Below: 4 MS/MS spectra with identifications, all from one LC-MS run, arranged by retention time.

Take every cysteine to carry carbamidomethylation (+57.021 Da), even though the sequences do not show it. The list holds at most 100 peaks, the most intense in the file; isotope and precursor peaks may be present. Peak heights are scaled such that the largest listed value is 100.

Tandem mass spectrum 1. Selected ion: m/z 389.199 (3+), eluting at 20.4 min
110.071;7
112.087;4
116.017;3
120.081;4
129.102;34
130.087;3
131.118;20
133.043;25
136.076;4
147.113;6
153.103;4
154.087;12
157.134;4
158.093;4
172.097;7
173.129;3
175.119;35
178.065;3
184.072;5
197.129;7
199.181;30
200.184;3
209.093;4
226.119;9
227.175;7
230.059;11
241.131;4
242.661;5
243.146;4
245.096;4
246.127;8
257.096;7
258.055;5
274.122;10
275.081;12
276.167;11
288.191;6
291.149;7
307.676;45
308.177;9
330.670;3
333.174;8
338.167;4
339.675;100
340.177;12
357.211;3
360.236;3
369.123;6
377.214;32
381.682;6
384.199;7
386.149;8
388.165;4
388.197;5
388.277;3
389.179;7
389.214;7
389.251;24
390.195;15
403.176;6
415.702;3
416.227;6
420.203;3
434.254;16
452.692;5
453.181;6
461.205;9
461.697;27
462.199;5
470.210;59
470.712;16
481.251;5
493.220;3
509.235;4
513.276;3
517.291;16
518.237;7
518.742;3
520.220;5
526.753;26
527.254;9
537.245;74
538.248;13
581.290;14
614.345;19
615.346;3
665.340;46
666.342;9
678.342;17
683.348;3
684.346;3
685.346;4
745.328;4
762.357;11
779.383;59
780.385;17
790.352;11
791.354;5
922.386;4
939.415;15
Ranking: {"ILCNKCTTR": "very strong, 99%"}
Source protein: Four and a half LIM domains protein 1 (FHL1, Q13642)
Location: 87-95
Taxon: Homo sapiens
Assignments:
ion	m/z
y1+	175.119
y2+	276.167
y3+	377.214
y4+	537.245
y5+	665.340
y5++	333.174
y6+	779.383
y7+	939.415
y7++	470.210
y8++	526.753
b2+	227.175
y1-NH3+	158.093
y4-NH3+	520.220
y6-NH3+	762.357
y6-NH3++	381.682
y7-NH3+	922.386
y7-H2O++	461.205
y7-NH3++	461.697
y8-NH3++	518.237
a2+	199.181
internal NK	243.146
internal LC-CO	246.127
internal LC	274.122
internal CN	275.081
internal LCN	388.165
internal CNK	403.176
imm(R-NH3)	112.087
imm(C(cam))	133.043
a2+ isotope	200.184
y7-NH3++ isotope	462.199
y7++ isotope	470.712
y8-NH3++ isotope	518.742
y8++ isotope	527.254
y4+ isotope	538.248
y5+ isotope	666.342
y6+ isotope	780.385

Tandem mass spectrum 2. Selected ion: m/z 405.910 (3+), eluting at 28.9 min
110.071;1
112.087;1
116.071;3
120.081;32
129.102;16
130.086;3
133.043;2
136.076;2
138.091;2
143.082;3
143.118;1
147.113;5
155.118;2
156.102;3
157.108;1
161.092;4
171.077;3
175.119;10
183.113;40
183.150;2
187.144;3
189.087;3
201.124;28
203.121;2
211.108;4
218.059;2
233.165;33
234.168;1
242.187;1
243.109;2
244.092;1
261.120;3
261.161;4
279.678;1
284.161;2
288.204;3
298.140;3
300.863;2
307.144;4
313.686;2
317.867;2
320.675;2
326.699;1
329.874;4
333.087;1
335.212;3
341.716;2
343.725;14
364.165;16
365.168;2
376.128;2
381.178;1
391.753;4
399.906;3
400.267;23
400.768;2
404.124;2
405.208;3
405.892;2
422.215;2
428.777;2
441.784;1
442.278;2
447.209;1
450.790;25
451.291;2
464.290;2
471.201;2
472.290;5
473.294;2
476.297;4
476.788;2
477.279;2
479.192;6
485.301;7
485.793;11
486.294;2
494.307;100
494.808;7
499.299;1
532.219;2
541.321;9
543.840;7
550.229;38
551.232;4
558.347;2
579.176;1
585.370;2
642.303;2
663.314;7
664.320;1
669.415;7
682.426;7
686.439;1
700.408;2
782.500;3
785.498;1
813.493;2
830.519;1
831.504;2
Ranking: {"EVSTLKNRLR": "very strong, 99%"}
Source protein: Myosin-10 (MYH10, P35580)
Location: 1920-1929
Taxon: Homo sapiens
Assignments:
ion	m/z
y1+	175.119
y2+	288.204
y4+	558.347
y4++	279.678
y5+	686.439
y5++	343.725
y6++	400.267
y7++	450.790
y7+++	300.863
y8++	494.307
y8+++	329.874
y9++	543.840
y1-H2O+	157.108
y4-NH3+	541.321
y5-NH3+	669.415
y5-NH3++	335.212
y6-NH3+	782.500
y6-NH3++	391.753
y7-H2O++	441.784
y7-NH3++	442.278
y8-H2O++	485.301
y8-NH3++	485.793
b2-H2O+	211.108
b3-H2O+	298.140
a2+	201.124
prec-H2O+++	399.906
internal ST-CO	161.092
internal ST-H2O	171.077
internal ST	189.087
internal LK	242.187
imm(R-NH3)	112.087
y6++ isotope	400.768
y7++ isotope	451.291
y8-NH3++ isotope	486.294
y8++ isotope	494.808

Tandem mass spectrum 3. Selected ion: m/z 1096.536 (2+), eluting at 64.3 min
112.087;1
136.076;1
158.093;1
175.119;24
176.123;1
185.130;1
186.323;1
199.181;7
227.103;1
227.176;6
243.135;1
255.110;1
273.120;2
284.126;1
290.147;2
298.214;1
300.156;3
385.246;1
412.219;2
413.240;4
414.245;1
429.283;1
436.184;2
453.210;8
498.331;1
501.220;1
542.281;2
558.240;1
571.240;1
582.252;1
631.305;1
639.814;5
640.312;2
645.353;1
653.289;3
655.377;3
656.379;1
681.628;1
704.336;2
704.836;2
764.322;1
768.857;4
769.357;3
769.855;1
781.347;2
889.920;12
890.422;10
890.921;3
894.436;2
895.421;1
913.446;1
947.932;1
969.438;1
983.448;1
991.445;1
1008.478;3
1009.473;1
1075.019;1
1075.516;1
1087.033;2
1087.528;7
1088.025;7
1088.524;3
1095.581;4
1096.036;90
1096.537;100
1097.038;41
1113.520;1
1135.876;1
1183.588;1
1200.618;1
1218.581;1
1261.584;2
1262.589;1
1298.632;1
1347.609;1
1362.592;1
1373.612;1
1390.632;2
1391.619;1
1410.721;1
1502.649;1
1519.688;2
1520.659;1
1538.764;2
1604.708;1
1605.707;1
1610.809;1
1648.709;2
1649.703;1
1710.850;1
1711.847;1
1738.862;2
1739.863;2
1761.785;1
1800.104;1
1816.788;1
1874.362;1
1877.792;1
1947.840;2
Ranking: {"ILADLEEENRNLQAEYDR as its M+1 isotope": "strong, 90%"}
Source protein: Dystrophin (DMD, P11532)
Location: 3509-3526
Taxon: Homo sapiens
Assignments:
ion	m/z
y1+	175.119
y2+	290.147
y3+	453.210
y4+	582.252
y5+	653.289
y6+	781.347
y7+	894.436
y8+	1008.478
y10++	639.814
y11++	704.336
y12++	768.857
y14++	889.920
b2+	227.176
b3+	298.214
b4+	413.240
b8+	913.446
b10+	1183.588
b12+	1410.721
b15+	1738.862
y1-NH3+	158.093
y2-NH3+	273.120
y3-NH3+	436.184
y6-NH3+	764.322
y8-NH3+	991.445
y10-NH3+	1261.584
y10-NH3++	631.305
y11-NH3+	1390.632
y12-NH3+	1519.688
y13-NH3+	1648.709
a2+	199.181
a4+	385.246
prec-H2O++	1087.033
prec-NH3++	1087.528
prec++	1096.036
internal LA	185.130
internal LE	243.135
internal LAD	300.156
internal LEEE	501.220
imm(R-NH3)	112.087
imm(Y)	136.076
y1+ isotope	176.123
b4+ isotope	414.245
y10++ isotope	640.312
y11++ isotope	704.836
y12++ isotope	769.357
y12++ 2nd isotope	769.855
y14++ isotope	890.422
y14++ 2nd isotope	890.921
y8+ isotope	1009.473
prec-NH3++ isotope	1088.025
prec-NH3++ 2nd isotope	1088.524
prec++ isotope	1096.537
prec++ 2nd isotope	1097.038
y10-NH3+ isotope	1262.589
y13-NH3+ isotope	1649.703
b15+ isotope	1739.863

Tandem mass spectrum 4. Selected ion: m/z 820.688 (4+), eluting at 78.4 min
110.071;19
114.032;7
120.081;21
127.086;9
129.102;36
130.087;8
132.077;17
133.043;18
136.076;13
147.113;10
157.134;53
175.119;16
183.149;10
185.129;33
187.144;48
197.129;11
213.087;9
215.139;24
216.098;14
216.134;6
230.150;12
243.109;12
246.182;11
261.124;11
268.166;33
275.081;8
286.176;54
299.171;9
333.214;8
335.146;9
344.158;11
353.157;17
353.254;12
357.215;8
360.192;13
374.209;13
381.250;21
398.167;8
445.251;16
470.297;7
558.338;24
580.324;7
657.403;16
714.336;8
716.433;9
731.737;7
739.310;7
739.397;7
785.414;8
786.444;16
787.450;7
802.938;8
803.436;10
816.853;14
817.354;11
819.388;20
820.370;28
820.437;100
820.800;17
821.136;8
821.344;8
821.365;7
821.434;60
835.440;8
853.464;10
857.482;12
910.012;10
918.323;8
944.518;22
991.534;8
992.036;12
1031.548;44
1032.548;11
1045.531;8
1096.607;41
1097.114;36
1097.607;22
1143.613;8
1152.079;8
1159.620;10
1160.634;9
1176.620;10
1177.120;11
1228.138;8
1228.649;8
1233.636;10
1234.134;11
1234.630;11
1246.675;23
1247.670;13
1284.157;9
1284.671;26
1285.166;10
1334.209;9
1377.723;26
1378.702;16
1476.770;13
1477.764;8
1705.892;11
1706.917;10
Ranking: {"AITIANQTNCPLYITKVMSKSSAEVIAQAR as its M+1 isotope": "strong, 90%"}
Source protein: Dihydropyrimidinase-related protein 2 (DPYSL2, Q16555)
Location: 239-268
Taxon: Homo sapiens
Assignments:
ion	m/z
y1+	175.119
y3+	374.209
y4+	445.251
y5+	558.338
y6+	657.403
y7+	786.444
y8+	857.482
y9+	944.518
y10+	1031.548
y11++	580.324
y12+	1246.675
y13+	1377.723
y14+	1476.770
y15++	802.938
y16++	853.464
y17++	910.012
y18++	991.534
y20++	1096.607
y21++	1176.620
y22++	1233.636
y23++	1284.157
b2+	185.129
b3+	286.176
b5+	470.297
b3-H2O+	268.166
b4-H2O+	381.250
a2+	157.134
prec++++	820.437
internal IT-CO	187.144
internal IT-H2O	197.129
internal IT	215.139
internal TN	216.098
internal SK	216.134
internal TK	230.150
internal NQ	243.109
internal NC	275.081
internal IAN	299.171
internal NQT	344.158
internal PLYITK	716.433
imm(C(cam))	133.043
imm(Y)	136.076
y7+ isotope	787.450
y15++ isotope	803.436
y18++ isotope	992.036
y10+ isotope	1032.548
y20++ isotope	1097.114
y20++ 2nd isotope	1097.607
y21++ isotope	1177.120
y22++ isotope	1234.134
y22++ 2nd isotope	1234.630
y12+ isotope	1247.670
y14+ isotope	1477.764

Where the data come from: Biological source: Homo sapiens. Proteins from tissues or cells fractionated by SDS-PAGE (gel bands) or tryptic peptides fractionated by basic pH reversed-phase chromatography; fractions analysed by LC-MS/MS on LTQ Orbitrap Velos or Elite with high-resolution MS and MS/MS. Sample conditions: clinical group: histologically normal; time: adult; material: gallbladder; extract: basic reversed-phase peptide fractionation; method: basic reversed-phase fractionation, LTQ Orbitrap Elite; fraction: 05. Enzymatic digestion was performed using trypsin. Peptide fragmentation: HCD.